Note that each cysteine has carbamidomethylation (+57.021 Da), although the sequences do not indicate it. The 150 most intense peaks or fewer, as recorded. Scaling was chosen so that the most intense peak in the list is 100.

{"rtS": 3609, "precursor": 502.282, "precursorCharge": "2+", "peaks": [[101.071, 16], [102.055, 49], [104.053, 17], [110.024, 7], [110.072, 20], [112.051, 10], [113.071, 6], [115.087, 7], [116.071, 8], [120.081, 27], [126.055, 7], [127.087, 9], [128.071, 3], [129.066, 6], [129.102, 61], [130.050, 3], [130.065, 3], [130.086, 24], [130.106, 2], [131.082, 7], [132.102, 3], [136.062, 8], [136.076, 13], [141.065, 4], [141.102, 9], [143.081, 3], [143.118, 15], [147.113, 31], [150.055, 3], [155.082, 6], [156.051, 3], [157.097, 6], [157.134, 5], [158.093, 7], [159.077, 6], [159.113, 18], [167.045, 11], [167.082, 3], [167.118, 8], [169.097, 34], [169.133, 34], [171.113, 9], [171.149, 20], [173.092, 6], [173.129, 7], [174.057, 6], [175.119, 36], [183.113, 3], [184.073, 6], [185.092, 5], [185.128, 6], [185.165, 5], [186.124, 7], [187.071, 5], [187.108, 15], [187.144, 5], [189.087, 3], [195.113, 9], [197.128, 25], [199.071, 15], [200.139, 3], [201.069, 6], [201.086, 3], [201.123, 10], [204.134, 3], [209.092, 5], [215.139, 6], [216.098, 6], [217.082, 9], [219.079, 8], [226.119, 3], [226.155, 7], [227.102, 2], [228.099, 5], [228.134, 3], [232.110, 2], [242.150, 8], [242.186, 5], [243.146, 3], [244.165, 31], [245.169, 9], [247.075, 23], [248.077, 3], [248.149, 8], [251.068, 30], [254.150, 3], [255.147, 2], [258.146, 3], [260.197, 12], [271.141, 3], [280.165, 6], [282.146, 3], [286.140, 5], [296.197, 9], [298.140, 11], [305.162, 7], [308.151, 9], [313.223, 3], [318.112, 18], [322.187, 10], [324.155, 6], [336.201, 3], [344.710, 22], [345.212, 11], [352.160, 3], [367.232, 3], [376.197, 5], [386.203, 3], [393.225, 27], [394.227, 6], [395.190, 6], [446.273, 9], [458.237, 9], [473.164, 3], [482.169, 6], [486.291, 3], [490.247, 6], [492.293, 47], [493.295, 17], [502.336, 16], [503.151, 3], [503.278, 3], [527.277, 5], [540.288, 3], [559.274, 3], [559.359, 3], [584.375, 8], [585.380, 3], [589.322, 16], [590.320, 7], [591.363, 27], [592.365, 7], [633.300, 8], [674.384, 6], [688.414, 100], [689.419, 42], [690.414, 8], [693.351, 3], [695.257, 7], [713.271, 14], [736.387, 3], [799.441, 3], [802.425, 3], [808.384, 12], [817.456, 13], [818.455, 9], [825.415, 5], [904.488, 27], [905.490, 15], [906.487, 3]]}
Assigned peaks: 175.119 y1 +R | 322.187 y2 +F | 393.225 y3 +A | 492.293 y4 +V | 591.363 y5 +V | 688.414 y6 +P | 344.710 y6^2+ | 817.456 y7 +E | 904.488 y8 +S | 187.108 b2 +VS | 158.093 y1-17 | 305.162 y2-17 | 376.197 y3-17 | 336.201 y6-17^2+ | 799.441 y7-18 | 169.097 b2-18 | 298.140 b3-18 | 395.190 b4-18 | 159.113 a2 | 296.197 internal-PVV | 367.232 internal-PVVA | 102.055 Imm-E | 120.081 Imm-F | 345.212 y6^2+ isotope | 394.227 y3 isotope | 493.295 y4 isotope | 592.365 y5 isotope | 689.419 y6 isotope | 818.455 y7 isotope | 905.490 y8 isotope | 906.487 y8 2nd isotope
Leading candidate: VSEPVVAFR (99%)
Mods: none
Calculated mass: 1002.5498 Da
Bond coverage: 8 of 8
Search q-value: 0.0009
Protein match: Tr-type G domain-containing protein (D9Q98_008734, A0A9D4YUI2)

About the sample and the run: The specimen is from Chlorella vulgaris. Proteolytic enzyme: trypsin. Mass spectrometer: Q Exactive. Fragmentation method: HCD.